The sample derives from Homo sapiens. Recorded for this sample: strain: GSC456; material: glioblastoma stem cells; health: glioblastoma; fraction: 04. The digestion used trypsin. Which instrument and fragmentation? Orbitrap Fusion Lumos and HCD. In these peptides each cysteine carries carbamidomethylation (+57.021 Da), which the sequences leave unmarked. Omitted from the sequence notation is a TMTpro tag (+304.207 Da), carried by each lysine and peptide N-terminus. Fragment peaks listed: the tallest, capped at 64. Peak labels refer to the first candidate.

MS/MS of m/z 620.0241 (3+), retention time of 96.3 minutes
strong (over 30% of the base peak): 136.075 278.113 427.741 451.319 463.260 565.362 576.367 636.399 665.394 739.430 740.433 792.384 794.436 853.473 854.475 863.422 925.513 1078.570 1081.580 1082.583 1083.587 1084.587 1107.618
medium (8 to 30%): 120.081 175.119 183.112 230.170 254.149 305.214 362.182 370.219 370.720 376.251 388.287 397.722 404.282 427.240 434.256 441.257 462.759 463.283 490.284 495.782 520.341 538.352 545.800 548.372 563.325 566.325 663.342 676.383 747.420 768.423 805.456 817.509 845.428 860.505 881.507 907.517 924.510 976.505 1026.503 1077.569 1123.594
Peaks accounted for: 451.319 [y1+]; 565.362 [y2+]; 636.399 [y3+]; 566.325 [b2+]; 665.394 [b3+]; 794.436 [b4+]; 907.517 [b5+]; 1123.594 [b7+]; 120.081 [immonium F]; 305.214 [tag ion]
Shortlist:
1. NFVELTDVANK 99%
Formula: C71[13C]14H138N16[15N]4O25; Theoretical neutral mass: 1857.0493 Da; Mass error: +0.6 ppm; Matched intensity: 16%; Backbone bonds with an ion: 8 of 10; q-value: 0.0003; Protein: Bifunctional 3'-5' exonuclease/ATP-dependent helicase WRN (WRN, Q14191); Location: 157-167; Organism: Homo sapiens; Precursor neutral mass: 1857.050 Da; Order taken from the database: N1-F2, T6-D7